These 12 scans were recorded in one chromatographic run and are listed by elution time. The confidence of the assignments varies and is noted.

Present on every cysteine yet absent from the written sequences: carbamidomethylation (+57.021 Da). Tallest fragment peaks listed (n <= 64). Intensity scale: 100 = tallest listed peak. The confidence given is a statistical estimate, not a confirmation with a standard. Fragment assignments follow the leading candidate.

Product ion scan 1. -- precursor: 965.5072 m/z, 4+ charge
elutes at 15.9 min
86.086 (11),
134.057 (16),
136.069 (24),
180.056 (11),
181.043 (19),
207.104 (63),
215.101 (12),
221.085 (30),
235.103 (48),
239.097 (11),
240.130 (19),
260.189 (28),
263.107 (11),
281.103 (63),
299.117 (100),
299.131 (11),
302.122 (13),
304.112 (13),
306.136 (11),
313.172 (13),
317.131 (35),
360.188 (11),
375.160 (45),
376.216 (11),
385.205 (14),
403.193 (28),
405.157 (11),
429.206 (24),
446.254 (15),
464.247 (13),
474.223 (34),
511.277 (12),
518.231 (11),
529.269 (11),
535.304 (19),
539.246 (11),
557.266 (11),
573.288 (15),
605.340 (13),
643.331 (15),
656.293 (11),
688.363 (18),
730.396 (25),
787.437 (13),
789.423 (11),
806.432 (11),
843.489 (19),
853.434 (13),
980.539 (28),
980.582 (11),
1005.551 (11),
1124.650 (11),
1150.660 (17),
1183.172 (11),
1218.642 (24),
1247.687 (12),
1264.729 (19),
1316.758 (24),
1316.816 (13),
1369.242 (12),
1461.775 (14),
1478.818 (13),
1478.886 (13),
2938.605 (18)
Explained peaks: -
Leading candidate: no peptide assigned

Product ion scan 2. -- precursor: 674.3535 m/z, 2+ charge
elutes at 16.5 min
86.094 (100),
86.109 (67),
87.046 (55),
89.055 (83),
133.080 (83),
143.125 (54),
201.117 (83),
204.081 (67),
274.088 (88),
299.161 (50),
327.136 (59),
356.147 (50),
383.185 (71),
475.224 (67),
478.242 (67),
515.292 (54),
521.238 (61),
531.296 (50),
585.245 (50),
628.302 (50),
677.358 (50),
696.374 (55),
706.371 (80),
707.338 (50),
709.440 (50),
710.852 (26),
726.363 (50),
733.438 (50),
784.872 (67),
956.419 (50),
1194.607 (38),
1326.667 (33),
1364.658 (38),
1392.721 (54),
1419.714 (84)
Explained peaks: -
Leading candidate: unidentified

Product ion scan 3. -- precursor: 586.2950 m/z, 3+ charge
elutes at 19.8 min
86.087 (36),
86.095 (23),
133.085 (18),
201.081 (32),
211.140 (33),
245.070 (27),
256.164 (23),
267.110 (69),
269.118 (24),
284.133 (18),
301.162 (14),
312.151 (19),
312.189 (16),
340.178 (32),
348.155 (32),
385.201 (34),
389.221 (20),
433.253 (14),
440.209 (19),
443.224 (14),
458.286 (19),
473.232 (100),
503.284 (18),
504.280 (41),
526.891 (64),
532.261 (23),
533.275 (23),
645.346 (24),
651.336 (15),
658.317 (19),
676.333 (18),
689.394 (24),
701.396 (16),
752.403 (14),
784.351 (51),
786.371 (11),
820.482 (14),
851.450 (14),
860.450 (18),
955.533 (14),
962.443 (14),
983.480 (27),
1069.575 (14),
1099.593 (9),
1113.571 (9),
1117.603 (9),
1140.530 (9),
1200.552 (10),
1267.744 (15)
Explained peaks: -
Leading candidate: no reliable match

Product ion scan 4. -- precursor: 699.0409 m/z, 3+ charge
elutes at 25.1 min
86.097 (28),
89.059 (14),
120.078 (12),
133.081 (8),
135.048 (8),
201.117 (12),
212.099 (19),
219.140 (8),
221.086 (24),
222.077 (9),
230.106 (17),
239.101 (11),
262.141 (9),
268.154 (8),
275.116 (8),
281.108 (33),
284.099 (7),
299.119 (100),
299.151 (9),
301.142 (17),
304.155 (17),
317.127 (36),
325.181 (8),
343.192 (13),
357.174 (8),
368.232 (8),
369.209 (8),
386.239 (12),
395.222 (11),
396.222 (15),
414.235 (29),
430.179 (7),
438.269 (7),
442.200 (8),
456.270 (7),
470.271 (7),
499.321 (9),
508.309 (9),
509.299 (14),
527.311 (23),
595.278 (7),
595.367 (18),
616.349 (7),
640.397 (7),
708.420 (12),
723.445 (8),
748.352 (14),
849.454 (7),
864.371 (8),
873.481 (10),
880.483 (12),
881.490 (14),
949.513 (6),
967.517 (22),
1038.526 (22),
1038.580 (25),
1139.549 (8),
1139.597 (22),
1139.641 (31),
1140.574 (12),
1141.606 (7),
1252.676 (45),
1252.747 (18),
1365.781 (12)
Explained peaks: -
Leading candidate: unidentified

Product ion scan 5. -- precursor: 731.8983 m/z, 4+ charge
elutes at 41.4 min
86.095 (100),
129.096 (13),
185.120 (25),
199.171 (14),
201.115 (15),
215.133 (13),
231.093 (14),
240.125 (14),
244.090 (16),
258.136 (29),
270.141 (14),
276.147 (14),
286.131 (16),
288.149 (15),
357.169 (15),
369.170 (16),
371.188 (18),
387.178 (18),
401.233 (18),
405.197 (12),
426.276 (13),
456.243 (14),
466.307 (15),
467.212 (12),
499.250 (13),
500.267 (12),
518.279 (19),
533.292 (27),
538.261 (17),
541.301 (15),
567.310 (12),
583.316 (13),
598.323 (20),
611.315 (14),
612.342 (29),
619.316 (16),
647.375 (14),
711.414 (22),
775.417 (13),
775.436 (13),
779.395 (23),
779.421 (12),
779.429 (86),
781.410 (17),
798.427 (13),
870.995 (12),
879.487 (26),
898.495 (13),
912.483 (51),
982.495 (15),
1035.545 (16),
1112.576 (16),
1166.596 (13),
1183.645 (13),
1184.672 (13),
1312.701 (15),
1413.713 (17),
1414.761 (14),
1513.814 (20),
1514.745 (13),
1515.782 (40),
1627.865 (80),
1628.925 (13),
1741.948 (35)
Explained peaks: -
Leading candidate: unidentified

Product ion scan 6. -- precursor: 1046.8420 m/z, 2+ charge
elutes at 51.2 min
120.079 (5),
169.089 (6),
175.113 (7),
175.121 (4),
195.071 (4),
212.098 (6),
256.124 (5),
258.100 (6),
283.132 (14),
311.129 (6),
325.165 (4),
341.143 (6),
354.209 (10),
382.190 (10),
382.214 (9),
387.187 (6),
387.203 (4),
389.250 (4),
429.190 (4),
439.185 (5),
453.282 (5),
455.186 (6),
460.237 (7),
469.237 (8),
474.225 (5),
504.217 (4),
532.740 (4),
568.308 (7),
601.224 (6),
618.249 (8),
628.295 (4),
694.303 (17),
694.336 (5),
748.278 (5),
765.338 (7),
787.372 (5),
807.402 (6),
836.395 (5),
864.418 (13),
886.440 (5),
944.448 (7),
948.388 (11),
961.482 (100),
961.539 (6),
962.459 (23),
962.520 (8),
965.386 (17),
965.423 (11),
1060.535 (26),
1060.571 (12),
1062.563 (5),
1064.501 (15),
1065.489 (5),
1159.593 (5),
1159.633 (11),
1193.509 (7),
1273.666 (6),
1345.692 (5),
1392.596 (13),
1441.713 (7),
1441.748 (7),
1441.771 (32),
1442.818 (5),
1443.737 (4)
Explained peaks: -
Leading candidate: unknown

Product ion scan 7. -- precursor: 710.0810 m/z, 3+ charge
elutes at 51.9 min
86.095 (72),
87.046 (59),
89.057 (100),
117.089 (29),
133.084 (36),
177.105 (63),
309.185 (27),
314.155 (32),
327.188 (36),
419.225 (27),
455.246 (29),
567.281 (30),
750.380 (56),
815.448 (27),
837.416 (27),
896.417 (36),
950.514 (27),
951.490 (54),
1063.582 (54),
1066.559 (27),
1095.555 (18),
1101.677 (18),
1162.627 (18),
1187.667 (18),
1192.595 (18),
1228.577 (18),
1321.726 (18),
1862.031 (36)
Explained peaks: -
Leading candidate: unknown

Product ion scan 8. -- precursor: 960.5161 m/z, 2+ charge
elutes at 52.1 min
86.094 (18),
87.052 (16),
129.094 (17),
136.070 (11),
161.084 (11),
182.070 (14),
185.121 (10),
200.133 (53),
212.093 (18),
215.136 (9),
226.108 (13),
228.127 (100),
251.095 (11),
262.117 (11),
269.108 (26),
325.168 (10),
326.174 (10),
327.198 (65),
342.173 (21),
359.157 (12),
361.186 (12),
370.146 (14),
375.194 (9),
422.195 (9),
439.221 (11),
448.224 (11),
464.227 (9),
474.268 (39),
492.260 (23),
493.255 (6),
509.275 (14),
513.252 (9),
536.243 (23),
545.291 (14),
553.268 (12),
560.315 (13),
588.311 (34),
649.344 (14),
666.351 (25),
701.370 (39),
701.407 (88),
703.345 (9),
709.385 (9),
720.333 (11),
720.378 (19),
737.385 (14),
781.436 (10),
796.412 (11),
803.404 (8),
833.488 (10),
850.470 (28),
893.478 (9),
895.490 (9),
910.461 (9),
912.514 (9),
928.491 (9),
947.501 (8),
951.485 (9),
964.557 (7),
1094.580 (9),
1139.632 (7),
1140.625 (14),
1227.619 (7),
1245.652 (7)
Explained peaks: -
Leading candidate: unassigned

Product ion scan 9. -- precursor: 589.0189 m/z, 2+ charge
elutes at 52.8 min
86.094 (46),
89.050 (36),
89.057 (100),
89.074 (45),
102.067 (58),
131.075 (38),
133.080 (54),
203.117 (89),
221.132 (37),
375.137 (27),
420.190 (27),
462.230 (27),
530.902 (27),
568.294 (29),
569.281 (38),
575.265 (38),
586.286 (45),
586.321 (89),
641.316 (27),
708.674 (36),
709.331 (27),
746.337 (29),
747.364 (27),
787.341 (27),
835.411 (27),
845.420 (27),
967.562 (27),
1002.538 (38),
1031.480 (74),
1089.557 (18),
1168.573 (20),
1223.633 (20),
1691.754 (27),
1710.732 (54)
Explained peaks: -
Leading candidate: not identified

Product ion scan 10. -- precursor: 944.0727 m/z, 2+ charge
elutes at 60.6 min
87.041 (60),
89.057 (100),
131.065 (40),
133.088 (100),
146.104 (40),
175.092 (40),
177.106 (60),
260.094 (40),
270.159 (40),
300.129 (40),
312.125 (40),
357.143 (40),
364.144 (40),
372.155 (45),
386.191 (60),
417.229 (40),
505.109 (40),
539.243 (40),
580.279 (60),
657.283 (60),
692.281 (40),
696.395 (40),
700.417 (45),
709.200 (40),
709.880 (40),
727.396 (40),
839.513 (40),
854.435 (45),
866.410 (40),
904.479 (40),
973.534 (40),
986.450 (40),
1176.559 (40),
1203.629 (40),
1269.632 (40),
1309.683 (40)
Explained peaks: -
Leading candidate: no reliable match

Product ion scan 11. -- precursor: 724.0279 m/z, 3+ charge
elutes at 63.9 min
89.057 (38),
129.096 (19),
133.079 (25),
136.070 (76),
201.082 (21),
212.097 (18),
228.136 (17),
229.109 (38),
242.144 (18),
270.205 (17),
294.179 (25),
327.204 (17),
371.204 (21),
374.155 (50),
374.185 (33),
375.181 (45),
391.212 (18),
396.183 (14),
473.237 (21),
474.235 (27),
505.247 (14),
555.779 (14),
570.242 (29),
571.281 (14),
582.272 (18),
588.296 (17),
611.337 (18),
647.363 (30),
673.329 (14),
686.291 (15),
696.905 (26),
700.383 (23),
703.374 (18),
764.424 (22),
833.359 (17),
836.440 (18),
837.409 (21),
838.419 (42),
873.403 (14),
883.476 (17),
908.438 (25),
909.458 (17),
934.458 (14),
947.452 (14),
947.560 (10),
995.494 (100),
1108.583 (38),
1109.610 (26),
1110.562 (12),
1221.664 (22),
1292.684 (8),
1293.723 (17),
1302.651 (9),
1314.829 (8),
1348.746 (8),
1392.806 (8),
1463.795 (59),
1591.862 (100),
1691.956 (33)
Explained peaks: -
Leading candidate: unassigned

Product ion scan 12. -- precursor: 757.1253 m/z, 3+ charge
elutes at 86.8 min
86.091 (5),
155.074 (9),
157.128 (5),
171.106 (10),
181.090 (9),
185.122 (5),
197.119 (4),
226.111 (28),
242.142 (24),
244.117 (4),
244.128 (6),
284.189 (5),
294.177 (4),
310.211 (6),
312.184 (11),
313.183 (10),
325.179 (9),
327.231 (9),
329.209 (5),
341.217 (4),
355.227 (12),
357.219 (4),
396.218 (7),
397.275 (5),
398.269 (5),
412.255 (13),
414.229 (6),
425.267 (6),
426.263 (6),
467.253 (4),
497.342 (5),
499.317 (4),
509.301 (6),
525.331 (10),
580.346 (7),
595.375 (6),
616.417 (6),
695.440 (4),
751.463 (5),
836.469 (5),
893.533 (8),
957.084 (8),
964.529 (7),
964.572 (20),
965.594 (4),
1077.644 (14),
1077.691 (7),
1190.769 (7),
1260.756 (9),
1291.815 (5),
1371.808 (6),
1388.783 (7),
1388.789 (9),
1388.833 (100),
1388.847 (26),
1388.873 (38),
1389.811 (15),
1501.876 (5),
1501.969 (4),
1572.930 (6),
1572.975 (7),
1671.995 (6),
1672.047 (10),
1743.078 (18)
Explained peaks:
y5: 616.417
y7: 893.533
y8: 964.572
y9: 1077.644
y12: 1388.833
y13²⁺: 751.463
y14: 1572.930
y15: 1671.995
y16: 1743.078
y18²⁺: 957.084
b3: 244.128
b4: 357.219
b5: 414.229
y12-NH3: 1371.808
b5-H2O: 396.218
b6-H2O: 509.301
b7-H2O: 580.346
Leading candidate: ATALGLAVAIPTLIAYNSLLRK - 99%
Calculated mass: 2268.3569 Da; Explained intensity: 36%; Source protein: Biopolymer transport protein ExbB (exbB, O25897); Order taken from the database: A1-A3, P11-L13, Y16-N17, S18-K22

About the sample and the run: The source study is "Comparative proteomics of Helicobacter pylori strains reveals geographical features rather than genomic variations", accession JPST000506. Conditions of this sample: organism: Helicobacter pylori. Protein cleavage by trypsin.